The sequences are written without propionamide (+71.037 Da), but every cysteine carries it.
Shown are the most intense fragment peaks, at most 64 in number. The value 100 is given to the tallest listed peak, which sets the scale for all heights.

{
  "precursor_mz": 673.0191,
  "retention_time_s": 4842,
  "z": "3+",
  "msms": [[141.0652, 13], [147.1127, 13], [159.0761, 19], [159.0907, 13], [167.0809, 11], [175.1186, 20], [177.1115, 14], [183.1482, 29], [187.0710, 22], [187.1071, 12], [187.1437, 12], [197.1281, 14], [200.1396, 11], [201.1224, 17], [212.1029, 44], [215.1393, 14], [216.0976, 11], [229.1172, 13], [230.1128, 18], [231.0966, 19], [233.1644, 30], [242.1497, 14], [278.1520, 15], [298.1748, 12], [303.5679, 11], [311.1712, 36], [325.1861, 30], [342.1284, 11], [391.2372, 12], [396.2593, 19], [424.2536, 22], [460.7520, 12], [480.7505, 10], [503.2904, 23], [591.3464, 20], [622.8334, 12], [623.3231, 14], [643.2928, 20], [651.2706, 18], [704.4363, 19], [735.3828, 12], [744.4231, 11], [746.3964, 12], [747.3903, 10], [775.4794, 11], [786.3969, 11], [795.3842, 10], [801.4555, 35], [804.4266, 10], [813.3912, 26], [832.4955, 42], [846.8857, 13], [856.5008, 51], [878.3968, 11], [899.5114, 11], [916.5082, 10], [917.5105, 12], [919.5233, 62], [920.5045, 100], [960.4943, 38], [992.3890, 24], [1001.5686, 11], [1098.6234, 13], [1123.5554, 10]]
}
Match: GEPISTEDLGVSGALTVLMK
Confidence in the match: 90%
Alternative assignments: none
Modified residues: none | Molecular formula: C87H149N21O31S | Theoretical neutral mass: 2016.0449 Da | Mass error: -4.7 ppm | Bonds covered: 9 of 19 | Taxon: Bos taurus | Precursor neutral mass: 2016.035 Da | Order not shown by the fragments: G1-E2, P3-V11, T16-V17
Interpreted peaks: [(147.1127, "y1"), (278.1520, "y2"), (391.2372, "y3"), (591.3464, "y5"), (704.4363, "y6"), (775.4794, "y7"), (832.4955, "y8"), (919.5233, "y9"), (187.0710, "b2"), (1001.5686, "y10-NH3"), (159.0761, "a2")]
Probably co-isolated: VSLFQTQLPSLGAGLLQSR, charge 3, m/z 672.38; its peaks: y1 175.1186, b2 187.1071, y4 503.2904, y8 801.4555, b7 804.4266, b8 917.5105, y11 1098.6234

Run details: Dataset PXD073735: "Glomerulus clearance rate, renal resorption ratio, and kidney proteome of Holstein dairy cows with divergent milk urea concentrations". organism=Bos taurus. Conditions of this sample: strain: German Holstein; material: kidney cortex and medulla; medium: total mixed ration, 15% crude protein. Enzymatic digestion was performed using trypsin. The mass spectrometer used for acquisition was Q Exactive HF.